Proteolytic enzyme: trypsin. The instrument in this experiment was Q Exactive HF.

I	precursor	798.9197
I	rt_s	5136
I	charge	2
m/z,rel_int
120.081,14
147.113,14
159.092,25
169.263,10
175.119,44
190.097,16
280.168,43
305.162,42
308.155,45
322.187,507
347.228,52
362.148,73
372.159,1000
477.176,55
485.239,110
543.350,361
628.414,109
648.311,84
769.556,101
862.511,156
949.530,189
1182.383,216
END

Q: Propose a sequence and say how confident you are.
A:
#1 [-17.0265]-QIM[+15.9949]LYSATFPVTVK	99%

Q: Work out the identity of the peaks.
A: immonium F = 120.08, y1 = 147.11, y3 = 347.23, b3 = 372.16, b4 = 485.24, y5 = 543.35, b5 = 648.31, y8 = 862.51, y9 = 949.53

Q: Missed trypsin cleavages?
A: It has none.